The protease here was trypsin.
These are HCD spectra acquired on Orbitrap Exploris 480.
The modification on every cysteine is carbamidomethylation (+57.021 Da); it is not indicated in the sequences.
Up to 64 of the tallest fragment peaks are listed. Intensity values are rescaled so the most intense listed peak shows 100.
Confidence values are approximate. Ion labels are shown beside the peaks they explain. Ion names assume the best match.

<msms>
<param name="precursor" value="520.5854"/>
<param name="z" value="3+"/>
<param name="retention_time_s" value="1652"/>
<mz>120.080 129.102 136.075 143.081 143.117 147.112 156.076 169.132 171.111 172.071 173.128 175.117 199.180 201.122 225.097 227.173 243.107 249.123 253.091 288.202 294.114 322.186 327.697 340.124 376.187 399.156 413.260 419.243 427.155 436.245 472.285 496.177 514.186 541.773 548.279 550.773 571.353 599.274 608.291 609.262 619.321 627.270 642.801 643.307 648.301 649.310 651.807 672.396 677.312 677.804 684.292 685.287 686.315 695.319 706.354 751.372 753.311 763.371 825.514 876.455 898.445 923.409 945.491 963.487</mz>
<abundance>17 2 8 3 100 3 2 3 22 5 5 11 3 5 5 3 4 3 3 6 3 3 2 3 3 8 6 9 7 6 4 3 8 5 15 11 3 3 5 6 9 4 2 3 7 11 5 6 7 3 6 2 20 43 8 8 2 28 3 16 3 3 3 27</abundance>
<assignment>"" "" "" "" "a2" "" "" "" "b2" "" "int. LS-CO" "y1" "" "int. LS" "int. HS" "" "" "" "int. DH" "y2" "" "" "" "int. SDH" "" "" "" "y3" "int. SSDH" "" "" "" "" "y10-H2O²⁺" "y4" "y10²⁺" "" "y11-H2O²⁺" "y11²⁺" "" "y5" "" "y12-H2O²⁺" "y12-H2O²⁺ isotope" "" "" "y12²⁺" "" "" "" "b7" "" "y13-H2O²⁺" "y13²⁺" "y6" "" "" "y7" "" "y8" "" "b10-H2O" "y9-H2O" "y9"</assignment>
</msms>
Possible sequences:
1. GLSSDHSLGSAEMLR: 0.99
Modified residues: none
Elemental formula: C63H106N20O24S
Monoisotopic mass: 1558.7410 Da
Precursor mass error: -4.2 ppm
Backbone bonds with an ion: 13 of 14
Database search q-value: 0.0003
Precursor neutral mass: 1558.734 Da
Residues the ladder does not order: G1-L2